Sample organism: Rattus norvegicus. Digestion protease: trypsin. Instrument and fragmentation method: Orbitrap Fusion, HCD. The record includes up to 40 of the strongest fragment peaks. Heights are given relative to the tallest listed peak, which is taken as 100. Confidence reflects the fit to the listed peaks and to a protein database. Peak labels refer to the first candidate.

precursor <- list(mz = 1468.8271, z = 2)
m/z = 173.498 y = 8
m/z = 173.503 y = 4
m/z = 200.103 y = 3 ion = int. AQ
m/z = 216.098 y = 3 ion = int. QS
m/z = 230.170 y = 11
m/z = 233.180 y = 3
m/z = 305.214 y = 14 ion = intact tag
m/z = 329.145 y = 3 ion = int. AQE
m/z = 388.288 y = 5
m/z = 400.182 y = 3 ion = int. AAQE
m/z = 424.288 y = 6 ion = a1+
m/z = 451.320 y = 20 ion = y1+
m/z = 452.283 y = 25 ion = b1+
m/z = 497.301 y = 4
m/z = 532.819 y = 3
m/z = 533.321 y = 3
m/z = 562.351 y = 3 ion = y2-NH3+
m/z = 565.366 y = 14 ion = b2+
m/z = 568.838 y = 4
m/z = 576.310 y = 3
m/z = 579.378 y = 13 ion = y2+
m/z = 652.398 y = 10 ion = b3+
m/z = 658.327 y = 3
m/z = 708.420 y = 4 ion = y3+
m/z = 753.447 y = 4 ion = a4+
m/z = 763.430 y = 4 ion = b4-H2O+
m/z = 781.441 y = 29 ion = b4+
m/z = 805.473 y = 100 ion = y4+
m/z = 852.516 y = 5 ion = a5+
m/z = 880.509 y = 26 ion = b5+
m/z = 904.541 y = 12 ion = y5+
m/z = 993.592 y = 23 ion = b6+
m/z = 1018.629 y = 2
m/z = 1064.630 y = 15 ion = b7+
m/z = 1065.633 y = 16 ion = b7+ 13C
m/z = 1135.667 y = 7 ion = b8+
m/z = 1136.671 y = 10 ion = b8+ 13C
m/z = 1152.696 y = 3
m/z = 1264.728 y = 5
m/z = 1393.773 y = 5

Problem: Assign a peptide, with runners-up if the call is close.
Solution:
* [TMTpro]-FLSEVLAAQEAQSQLLVPEQK[TMTpro]: confident

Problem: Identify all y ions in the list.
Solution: y1, y2, y3, y4 and y5.

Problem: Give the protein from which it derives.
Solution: Inositol polyphosphate 5-phosphatase OCRL (Ocrl, D3ZGS3), residues 110 to 130.